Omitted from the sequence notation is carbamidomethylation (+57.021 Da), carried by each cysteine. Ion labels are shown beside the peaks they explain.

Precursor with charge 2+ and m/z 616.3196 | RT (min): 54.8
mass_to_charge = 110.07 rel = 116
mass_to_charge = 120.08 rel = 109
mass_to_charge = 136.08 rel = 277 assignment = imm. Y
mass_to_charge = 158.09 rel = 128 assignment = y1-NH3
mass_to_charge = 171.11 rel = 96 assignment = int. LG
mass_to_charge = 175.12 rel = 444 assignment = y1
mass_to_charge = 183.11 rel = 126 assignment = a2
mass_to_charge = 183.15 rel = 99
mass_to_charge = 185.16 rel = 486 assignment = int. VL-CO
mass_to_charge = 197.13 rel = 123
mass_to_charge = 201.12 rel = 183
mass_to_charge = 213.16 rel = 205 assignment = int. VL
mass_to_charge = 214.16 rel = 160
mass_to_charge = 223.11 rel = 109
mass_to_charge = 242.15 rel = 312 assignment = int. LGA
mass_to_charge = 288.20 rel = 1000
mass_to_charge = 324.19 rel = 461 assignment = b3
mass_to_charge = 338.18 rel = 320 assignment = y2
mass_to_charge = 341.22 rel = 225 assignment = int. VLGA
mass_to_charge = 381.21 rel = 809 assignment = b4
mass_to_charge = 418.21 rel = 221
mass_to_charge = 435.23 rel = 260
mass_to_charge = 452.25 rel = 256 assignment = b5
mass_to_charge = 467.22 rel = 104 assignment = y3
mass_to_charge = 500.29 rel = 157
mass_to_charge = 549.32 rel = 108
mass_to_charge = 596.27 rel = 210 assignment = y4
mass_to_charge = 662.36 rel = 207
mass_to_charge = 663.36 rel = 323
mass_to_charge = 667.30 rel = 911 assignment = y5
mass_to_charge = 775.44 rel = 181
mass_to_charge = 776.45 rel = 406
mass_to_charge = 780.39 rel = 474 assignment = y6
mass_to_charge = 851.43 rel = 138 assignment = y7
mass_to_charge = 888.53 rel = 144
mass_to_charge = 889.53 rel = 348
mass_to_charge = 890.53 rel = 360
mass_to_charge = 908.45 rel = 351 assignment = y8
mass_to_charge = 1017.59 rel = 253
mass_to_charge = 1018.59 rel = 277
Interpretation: (pyro)-QVLGAIAEEYR
Reliability: 0.99
Could also be: -
PTMs: cyclisation to pyroglutamate on the N-terminus; Elemental formula: C55H86N14O18; Theoretical neutral mass: 1230.6245 Da; Mass error: +0.2 ppm; Share of listed intensity explained: 55%; Precursor neutral mass: 1230.625 Da

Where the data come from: Proteolytic enzyme: trypsin. Mass spectrometer Q Exactive, fragmentation HCD.